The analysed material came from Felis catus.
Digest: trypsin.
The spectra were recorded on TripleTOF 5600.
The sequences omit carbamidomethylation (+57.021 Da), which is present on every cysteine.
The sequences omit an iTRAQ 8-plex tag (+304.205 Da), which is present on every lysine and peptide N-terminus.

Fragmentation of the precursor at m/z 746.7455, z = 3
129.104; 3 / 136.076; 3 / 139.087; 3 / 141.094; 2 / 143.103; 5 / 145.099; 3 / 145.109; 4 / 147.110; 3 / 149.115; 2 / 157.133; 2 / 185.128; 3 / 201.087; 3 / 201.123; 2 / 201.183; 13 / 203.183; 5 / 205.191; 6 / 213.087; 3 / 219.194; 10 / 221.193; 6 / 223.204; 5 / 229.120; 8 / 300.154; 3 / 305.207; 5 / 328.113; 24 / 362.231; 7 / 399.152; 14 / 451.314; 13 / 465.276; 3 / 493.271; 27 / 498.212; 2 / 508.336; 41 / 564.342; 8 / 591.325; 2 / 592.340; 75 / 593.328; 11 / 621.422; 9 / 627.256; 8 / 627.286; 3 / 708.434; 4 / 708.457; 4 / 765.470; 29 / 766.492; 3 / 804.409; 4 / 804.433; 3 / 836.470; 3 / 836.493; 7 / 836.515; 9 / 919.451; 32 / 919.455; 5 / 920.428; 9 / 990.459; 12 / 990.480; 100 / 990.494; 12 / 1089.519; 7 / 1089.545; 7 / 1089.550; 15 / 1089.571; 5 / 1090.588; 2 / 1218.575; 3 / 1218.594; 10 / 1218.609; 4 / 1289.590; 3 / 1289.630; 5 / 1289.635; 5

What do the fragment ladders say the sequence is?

Precursor neutral mass is 2237.215 Da (m/z 746.7455, charge state 3+).

y ladder (C-terminus first), start = water + proton (19.018):
y1 451.314: +432.296 = K(+304.21)
y2 508.336: +57.022 = G
y3 621.422: +113.086 = L/I
y4 708.457: +87.035 = S
y5 765.470: +57.013 = G
y6 836.515: +71.045 = A
From the final y ion to the full peptide (MH+): 1401.71 = a gap of unknown composition

In the b series, reading runs from the N-terminus and begins at a proton (1.007):
b1 362.231: +361.224 = G with the terminal +304.21
b2 493.271: +131.040 = M
b3 592.340: +99.069 = V
b5 804.433: +212.093 = a gap that fits D + P (order open)
b6 919.451: +115.018 = D
b7 990.494: +71.043 = A
b8 1089.550: +99.056 = V
b9 1218.594: +129.044 = E
b10 1289.635: +71.041 = A

Between the cleavages of b 1289.635 and y 836.515, by the precursor mass: 113.08 = L/I

Combined: GMV{212.093}DAVEALAGSLGK. These steps give only the mass of each gap. Each L may be isoleucine.

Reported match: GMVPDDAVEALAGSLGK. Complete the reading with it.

The gap of 212.093 is PD, calculated 212.080.
The whole peptide comes to 2237.219 Da, against 2237.215 measured.

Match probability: 0.99
Peak assignments: 157.133 int. AL-CO; 185.128 int. AL; 201.087 int. EA; 201.123 int. SL; 213.087 int. PD; 300.154 int. AVE; 328.113 int. PDD; 362.231 b1; 399.152 int. PDDA; 451.314 y1; 465.276 a2; 493.271 b2; 508.336 y2; 564.342 a3; 592.340 b3; 621.422 y3; 627.256 int. PDDAVE; 708.457 y4; 765.470 y5; 804.433 b5; 836.515 y6; 919.451 b6; 990.494 b7; 1089.550 b8; 1218.594 b9; 1289.635 b10